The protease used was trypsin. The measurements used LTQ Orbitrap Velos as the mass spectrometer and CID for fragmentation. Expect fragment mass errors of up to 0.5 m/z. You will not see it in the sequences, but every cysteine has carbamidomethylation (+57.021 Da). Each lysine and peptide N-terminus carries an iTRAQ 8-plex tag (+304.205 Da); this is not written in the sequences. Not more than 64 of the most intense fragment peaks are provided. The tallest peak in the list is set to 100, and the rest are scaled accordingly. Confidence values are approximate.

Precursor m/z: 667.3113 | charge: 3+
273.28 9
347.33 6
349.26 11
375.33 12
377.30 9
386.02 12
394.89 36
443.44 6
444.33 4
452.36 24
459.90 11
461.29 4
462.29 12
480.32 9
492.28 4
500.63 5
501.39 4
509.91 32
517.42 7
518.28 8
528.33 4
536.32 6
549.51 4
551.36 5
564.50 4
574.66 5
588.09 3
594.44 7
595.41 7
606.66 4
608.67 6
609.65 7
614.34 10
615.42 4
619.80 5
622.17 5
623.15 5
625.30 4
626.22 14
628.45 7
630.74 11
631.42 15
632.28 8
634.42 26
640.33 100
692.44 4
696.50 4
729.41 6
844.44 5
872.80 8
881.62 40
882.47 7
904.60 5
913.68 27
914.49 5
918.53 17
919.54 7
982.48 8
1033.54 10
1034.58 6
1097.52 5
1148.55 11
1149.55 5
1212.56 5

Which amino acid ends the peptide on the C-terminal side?
Arginine, written R.

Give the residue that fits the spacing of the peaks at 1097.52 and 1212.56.
The spacing comes out at 115.04. That corresponds to aspartate (D), residue mass 115.03.

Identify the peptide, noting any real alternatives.
1) RCVM[Oxidation]DDDNEVRDR (0.98)

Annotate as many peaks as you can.
273.28 -> y(4)++ or y(2)-NH3, 394.89 -> y(6)++, 452.36 -> y(7)++, 461.29 -> b(1), 509.91 -> y(8)++, 528.33 -> y(4)-NH3, 549.51 -> b(6)++, 640.33 -> y(10)++, 692.44 -> a(3), 913.68 -> b(12)++, 982.48 -> b(5), 1097.52 -> b(6), 1212.56 -> b(7)